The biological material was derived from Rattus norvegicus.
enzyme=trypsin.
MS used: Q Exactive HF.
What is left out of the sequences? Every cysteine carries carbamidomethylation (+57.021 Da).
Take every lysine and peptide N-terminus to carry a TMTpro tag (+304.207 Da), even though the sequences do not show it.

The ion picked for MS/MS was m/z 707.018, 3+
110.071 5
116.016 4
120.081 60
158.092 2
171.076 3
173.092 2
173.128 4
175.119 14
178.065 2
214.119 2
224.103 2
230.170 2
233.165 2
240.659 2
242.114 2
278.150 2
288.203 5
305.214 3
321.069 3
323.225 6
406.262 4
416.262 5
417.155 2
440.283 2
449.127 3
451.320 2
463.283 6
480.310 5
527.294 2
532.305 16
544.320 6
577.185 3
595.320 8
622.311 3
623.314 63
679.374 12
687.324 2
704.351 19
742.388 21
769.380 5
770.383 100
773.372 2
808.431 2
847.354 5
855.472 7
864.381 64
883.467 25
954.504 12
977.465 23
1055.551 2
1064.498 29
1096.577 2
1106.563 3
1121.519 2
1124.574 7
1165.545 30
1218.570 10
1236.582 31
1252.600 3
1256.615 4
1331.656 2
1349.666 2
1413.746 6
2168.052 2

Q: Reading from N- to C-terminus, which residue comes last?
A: That is arginine (R).

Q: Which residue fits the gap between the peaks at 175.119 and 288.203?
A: Observed 113.084, residue mass 113.084, matched to leucine or isoleucine (L/I).

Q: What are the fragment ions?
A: y1 +R = 175.119 | y2 +L = 288.203 | y3 +Q = 416.262 | y4 +Q = 544.320 | y5 +C = 704.351 | y6 +C = 864.381 | y7 +I = 977.465 | y8 +S = 1064.498 | y9 +T = 1165.545 | y10 +A = 1236.582 | y11 +I = 1349.666 | b1 +T = 406.262 | b2 +G = 463.283 | b3 +C = 623.314 | b4 +F = 770.383 | b5 +I = 883.467 | b6 +A = 954.504 | b7 +T = 1055.551 | y1-NH3 = 158.092 | y4-NH3 = 527.294 | y5-NH3 = 687.324 | y6-NH3 = 847.354 | y10-H2O = 1218.570 | y11-H2O = 1331.656 | b8-H2O = 1124.574 | a3 = 595.320 | a4 = 742.388 | a5 = 855.472 | int AT = 173.092 | int CC = 321.069 | int CQQ = 417.155 | int CCQ = 449.127 | int CCQQ = 577.185 | F immonium = 120.081 | cleaved tag = 305.214

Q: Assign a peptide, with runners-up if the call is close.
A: TGCFIATSICCQQLR
Confidence: secure

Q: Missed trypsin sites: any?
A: None were missed.

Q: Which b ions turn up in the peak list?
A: b1, b2, b3, b4, b5, b6 and b7.